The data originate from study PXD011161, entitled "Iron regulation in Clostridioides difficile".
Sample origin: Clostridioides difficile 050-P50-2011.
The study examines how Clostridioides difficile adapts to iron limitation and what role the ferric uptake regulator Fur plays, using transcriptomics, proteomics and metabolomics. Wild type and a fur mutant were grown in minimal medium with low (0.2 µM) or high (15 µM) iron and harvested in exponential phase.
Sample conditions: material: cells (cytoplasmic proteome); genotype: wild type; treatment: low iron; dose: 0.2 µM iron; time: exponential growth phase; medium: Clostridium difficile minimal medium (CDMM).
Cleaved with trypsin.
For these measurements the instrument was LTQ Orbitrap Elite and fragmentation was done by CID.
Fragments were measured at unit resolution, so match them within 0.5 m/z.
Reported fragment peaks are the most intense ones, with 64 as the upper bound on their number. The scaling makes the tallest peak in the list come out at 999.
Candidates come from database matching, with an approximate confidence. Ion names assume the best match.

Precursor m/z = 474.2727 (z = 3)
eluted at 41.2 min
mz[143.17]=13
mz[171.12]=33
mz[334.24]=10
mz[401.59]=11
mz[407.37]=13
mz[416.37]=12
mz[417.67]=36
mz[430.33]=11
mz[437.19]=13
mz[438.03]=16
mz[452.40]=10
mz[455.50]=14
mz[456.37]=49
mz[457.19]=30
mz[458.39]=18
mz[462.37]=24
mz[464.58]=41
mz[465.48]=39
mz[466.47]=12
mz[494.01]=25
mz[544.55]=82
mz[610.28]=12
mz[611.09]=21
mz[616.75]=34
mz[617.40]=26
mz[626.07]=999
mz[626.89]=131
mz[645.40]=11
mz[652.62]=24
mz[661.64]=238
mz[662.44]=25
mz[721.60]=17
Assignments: 494.01: y9++, 544.55: y10++, 626.07: y11++, 661.64: y12++, 171.12: b2+
Leading candidate: VAYTLATDKTLPK
How sure: 99%
Close rivals: none in contention
Formula: C65H109N15O20
Monoisotopic mass: 1419.7973 Da
Precursor mass error: -0.7 ppm
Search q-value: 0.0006
Residues whose order the peaks leave open: L5-K13